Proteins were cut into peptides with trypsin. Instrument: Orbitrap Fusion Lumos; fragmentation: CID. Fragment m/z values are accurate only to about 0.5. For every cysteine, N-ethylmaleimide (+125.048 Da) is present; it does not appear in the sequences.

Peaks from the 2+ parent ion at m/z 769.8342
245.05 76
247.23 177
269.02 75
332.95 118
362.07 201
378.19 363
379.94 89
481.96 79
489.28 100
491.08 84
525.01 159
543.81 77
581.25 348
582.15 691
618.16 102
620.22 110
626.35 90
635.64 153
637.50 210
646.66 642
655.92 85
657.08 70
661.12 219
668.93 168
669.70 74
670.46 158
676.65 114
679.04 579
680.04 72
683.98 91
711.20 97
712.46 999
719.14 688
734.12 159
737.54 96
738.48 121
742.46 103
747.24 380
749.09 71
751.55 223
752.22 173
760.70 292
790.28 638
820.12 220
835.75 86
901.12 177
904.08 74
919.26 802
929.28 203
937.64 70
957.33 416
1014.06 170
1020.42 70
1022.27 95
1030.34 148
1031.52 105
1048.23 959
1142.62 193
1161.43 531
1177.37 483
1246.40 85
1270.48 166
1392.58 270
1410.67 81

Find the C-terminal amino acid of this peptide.
The residue is lysine (K).

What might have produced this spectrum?
DMMLEEAHGYSQK (near certain)

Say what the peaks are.
362.07  y3
378.19  b3
491.08  b4
525.01  y4
581.25  y10(2+)
582.15  y5
620.22  b5
646.66  y11(2+)
712.46  y12(2+)
719.14  y6
749.09  b6
760.70  prec-H2O(2+)
790.28  y7
820.12  b7
919.26  y8
929.28  a8
957.33  b8
1030.34  y9-H2O
1031.52  y9-H2O M+1
1048.23  y9
1161.43  y10
1177.37  b10
1246.40  b11-H2O
1392.58  b12

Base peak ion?
Ion: y12(2+). m/z: 712.46. Corresponds to the last 12 residues (MMLEEAHGYSQK), charge 2+.

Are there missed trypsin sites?
No missed sites.